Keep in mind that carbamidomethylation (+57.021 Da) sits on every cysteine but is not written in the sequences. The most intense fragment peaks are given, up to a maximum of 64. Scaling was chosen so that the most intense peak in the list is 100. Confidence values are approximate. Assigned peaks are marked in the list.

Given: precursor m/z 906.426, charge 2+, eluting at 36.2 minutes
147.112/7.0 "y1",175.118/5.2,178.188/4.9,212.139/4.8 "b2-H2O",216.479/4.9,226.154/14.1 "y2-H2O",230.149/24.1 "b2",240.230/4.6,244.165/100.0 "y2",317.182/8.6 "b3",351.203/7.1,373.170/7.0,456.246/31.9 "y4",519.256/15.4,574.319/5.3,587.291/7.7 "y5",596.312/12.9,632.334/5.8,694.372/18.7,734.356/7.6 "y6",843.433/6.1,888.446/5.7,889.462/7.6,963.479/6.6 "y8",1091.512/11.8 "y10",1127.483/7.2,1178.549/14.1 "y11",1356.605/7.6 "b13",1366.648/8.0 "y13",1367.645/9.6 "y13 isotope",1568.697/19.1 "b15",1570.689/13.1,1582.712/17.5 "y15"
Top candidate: TKSESTSGATQFMPDPK
Posterior probability: 0.99
Close rivals: none in contention
Modifications: none
Intensity explained: 70%
Backbone bonds with an ion: 11 of 16
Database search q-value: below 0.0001
Species: Homo sapiens
Observed mass: 1810.837 Da

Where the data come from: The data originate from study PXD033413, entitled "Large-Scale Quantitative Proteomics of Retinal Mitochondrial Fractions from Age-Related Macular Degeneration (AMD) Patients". The sample analysed here came from Homo sapiens. Recorded for this sample: material: retinal pigment epithelium, organelle-enriched fraction; clinical group: early AMD (Minnesota Grading System stage 2). Enzymatic digestion was performed using trypsin. These spectra were measured on Orbitrap Fusion Lumos.